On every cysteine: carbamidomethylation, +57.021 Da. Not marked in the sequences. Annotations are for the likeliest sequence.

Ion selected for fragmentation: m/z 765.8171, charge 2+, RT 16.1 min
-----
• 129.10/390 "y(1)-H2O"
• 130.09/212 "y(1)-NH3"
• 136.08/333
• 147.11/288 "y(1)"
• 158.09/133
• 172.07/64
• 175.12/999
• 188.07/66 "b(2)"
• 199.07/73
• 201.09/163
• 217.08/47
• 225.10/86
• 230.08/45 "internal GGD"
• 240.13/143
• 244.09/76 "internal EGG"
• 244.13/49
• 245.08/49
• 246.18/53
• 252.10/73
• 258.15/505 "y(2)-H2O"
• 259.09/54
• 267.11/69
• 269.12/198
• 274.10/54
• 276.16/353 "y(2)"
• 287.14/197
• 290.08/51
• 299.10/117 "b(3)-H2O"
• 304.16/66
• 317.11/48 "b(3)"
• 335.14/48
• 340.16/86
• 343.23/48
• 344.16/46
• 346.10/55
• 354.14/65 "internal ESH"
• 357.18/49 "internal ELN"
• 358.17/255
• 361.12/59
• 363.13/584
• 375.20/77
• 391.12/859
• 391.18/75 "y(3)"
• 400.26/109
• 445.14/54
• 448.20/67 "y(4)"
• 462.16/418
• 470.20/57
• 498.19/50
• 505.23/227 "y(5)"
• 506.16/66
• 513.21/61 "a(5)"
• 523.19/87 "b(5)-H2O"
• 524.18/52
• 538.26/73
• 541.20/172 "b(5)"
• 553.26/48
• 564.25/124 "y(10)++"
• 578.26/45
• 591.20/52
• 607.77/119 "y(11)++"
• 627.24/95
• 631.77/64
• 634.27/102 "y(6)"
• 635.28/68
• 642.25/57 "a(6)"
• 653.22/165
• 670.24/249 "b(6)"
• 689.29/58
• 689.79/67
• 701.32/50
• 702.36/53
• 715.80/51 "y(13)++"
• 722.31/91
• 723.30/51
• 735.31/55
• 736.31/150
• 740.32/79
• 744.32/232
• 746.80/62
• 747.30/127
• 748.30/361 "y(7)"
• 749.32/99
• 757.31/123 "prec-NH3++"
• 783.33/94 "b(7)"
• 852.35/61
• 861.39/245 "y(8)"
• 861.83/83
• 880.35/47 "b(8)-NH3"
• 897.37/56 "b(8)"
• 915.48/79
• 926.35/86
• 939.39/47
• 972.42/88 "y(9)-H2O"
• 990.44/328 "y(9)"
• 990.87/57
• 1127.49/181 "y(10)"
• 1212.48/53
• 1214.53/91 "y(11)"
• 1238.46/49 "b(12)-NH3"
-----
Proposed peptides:
1. (carb)-GSESHELNEGGDEK (very high, 99%)
Modified residues: carbamylation on the N-terminus | Intensity explained: 39% | Source protein: F-actin-uncapping protein LRRC16A (CARMIL1, Q5VZK9) | Organism: Homo sapiens | Neutral mass: 1529.620 Da | Order not shown by the fragments: none

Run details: The sample was sourced from Homo sapiens. The protein sample was treated with trypsin for digestion. The technique used to fragment the peptides was HCD.